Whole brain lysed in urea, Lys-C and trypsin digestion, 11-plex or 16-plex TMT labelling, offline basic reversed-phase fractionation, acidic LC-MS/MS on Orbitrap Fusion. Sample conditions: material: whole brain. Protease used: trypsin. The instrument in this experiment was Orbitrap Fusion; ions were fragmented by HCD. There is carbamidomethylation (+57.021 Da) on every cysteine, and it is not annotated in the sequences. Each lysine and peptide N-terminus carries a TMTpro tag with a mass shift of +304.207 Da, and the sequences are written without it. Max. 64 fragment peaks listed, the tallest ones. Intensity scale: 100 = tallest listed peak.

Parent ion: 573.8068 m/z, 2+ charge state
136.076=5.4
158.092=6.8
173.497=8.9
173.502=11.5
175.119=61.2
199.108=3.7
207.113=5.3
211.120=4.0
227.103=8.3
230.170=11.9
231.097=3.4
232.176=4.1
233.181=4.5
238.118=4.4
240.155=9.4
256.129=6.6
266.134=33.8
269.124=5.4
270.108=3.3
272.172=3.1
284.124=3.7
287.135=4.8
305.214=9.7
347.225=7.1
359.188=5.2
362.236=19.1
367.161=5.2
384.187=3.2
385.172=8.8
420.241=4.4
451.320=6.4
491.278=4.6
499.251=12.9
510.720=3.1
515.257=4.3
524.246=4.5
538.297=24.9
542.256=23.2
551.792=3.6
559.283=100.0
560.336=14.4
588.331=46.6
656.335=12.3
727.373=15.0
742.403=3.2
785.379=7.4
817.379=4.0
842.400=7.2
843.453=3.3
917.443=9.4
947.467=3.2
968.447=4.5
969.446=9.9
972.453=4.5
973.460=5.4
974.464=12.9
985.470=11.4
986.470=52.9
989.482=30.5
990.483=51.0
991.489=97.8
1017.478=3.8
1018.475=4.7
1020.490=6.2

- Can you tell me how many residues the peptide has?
  It has 8 residues.

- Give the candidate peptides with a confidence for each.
  * GPEPGTER	0.95

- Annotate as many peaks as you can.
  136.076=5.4 unassigned
158.092=6.8 y1-NH3+
173.497=8.9 unassigned
173.502=11.5 unassigned
175.119=61.2 y1+
199.108=3.7 unassigned
207.113=5.3 unassigned
211.120=4.0 unassigned
227.103=8.3 unassigned
230.170=11.9 unassigned
231.097=3.4 unassigned
232.176=4.1 unassigned
233.181=4.5 unassigned
238.118=4.4 PGT-H2O internal
240.155=9.4 unassigned
256.129=6.6 PGT internal
266.134=33.8 unassigned
269.124=5.4 unassigned
270.108=3.3 unassigned
272.172=3.1 unassigned
284.124=3.7 EPG internal
287.135=4.8 y2-NH3+
305.214=9.7 cleaved tag
347.225=7.1 unassigned
359.188=5.2 unassigned
362.236=19.1 b1+
367.161=5.2 unassigned
384.187=3.2 y7-H2O++
385.172=8.8 EPGT internal
420.241=4.4 unassigned
451.320=6.4 unassigned
491.278=4.6 unassigned
499.251=12.9 unassigned
510.720=3.1 unassigned
515.257=4.3 unassigned
524.246=4.5 unassigned
538.297=24.9 unassigned
542.256=23.2 y5-NH3+
551.792=3.6 unassigned
559.283=100.0 y5+
560.336=14.4 a3+
588.331=46.6 b3+
656.335=12.3 unassigned
727.373=15.0 unassigned
742.403=3.2 b5+
785.379=7.4 y7+
817.379=4.0 unassigned
842.400=7.2 unassigned
843.453=3.3 b6+
917.443=9.4 unassigned
947.467=3.2 unassigned
968.447=4.5 unassigned
969.446=9.9 unassigned
972.453=4.5 unassigned
973.460=5.4 unassigned
974.464=12.9 unassigned
985.470=11.4 unassigned
986.470=52.9 unassigned
989.482=30.5 unassigned
990.483=51.0 unassigned
991.489=97.8 unassigned
1017.478=3.8 unassigned
1018.475=4.7 unassigned
1020.490=6.2 unassigned

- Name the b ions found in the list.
  b1, b3, b5 and b6.